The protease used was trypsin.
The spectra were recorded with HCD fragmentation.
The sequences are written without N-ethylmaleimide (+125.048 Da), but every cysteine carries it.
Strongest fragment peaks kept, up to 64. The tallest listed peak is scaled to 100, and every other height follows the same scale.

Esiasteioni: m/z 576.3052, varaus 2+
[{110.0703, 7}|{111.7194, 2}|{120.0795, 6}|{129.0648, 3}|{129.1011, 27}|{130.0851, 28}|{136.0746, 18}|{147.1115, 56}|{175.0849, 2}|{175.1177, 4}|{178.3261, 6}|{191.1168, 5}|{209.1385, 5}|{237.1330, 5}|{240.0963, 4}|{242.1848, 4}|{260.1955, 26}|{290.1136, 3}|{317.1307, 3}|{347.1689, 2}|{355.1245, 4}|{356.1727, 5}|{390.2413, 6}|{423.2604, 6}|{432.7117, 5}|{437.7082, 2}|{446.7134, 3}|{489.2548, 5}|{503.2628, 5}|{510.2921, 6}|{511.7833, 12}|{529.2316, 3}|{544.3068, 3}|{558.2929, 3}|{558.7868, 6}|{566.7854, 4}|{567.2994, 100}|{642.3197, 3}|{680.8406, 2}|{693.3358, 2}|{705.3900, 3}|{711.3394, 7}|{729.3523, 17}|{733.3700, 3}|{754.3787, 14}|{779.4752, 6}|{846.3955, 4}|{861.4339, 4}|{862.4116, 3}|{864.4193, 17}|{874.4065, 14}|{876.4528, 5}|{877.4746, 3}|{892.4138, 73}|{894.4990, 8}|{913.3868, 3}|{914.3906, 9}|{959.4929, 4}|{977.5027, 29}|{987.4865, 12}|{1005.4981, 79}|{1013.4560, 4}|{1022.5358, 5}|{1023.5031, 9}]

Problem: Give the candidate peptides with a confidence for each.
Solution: EQDRLSYLK
How sure: 0.99

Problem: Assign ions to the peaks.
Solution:
y1-H2O: 129.1011
y1-NH3: 130.0851
Y immonium: 136.0746
y1: 147.1115
b2-H2O: 240.0963
y2-H2O: 242.1848
y2: 260.1955
b3-H2O: 355.1245
b6-H2O^2: 356.1727
y6^2: 390.2413
y3: 423.2604
b7-H2O^2: 437.7082
b7^2: 446.7134
y4: 510.2921
y8^2: 511.7833
b4: 529.2316
p-H2O^2: 567.2994
b5: 642.3197
b6-H2O: 711.3394
b6: 729.3523
y6: 779.4752
a7: 864.4193
b7-H2O: 874.4065
y7-NH3: 877.4746
b7: 892.4138
y7: 894.4990
a8: 977.5027
b8-H2O: 987.4865
b8: 1005.4981

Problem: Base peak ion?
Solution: m/z 567.2994 represents p-H2O^2, namely the whole peptide after loss of water.